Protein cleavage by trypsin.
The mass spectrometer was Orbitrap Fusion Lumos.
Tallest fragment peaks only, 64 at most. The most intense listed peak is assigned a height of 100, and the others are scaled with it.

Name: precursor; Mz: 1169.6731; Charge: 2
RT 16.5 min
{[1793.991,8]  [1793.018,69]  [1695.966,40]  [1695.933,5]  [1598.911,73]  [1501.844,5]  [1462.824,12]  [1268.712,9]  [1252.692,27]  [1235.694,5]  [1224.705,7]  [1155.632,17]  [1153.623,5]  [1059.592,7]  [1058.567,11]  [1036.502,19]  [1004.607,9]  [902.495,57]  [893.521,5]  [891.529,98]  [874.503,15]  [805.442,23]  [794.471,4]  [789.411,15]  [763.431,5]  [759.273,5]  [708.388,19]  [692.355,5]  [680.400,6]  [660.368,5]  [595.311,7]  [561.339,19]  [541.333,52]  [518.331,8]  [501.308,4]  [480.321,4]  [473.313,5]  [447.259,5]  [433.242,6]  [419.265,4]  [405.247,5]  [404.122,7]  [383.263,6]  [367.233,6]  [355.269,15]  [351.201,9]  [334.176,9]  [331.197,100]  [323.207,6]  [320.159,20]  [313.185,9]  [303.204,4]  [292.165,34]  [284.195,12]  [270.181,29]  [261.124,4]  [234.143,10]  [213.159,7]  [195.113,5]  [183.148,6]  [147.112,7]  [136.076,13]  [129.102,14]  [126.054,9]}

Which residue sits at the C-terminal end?
Lysine, symbol K.

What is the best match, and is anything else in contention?
VLGLYPPPPGLTEIPPGVPLPSK (very strong, 99%)

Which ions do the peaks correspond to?
129.10: y1-18
136.08: imm Y
147.11: y1
195.11: internal PP
213.16: b2
234.14: y2
261.12: internal YP
270.18: b3
284.20: internal LGL
292.17: internal PPP
313.19: y3-18
331.20: y3
334.18: internal GLY
351.20: internal PPGV
355.27: a4
367.23: internal GVPL
383.26: b4
447.26: internal LGLY
541.33: y5
561.34: internal PPGVPL
595.31: internal PPGLTE
680.40: y7-17
794.47: y8
874.50: y9-17
891.53: y9
1004.61: y10
1501.84: y15
1598.91: y16
1695.97: y17
1793.02: y18

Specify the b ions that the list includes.
b2, b3 and b4.

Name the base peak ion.
Ion: y3. m/z: 331.197. Corresponds to the last 3 residues (PSK), charge 1+.

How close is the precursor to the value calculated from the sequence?
The error is -1.4 ppm, given a calculated m/z of 1169.6747.